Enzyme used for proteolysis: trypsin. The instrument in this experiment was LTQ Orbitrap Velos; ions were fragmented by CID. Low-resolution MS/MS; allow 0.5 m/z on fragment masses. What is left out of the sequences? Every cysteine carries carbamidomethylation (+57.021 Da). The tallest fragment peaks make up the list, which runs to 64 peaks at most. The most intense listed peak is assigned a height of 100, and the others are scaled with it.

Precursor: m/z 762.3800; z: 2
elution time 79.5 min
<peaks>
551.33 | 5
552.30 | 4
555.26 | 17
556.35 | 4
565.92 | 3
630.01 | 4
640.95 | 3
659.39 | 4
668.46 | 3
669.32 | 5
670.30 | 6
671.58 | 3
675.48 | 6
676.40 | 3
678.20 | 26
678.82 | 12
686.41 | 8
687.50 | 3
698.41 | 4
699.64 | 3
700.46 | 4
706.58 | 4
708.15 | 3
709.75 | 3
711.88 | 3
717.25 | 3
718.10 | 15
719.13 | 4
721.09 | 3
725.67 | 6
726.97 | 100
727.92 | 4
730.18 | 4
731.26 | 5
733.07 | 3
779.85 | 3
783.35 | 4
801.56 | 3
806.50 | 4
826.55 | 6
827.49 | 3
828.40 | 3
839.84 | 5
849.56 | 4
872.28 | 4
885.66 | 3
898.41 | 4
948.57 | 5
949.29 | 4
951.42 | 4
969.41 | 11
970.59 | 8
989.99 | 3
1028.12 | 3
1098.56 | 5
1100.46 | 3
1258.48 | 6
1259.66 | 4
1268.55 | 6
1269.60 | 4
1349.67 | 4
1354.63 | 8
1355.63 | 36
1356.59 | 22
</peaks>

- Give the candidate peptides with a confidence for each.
  APPCEYK[+8.0142]DWLTK[+8.0142]
Assignment confidence: 0.99

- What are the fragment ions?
  726.97: y11^2, 1355.63: y10, 678.20: y10^2, 1356.59: y10+i, 555.26: y4 or b5, 718.10: b6 or y11-H2O^2, 969.41: b8 or y7, 670.30: y5, 1268.55: b10, 1258.48: y9, 1098.56: y8, 806.50: y6, 1259.66: y9+i, 1269.60: b10+i

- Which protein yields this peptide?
  DNA-dependent protein kinase catalytic subunit (PRKDC, P78527), residues 3834 to 3845.

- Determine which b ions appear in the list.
  b10.

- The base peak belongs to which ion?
  The ion y11^2 gives the peak at m/z 726.97; it corresponds to the last 11 residues (PPCEYKDWLTK), charge 2+.

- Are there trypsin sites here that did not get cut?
  It has none.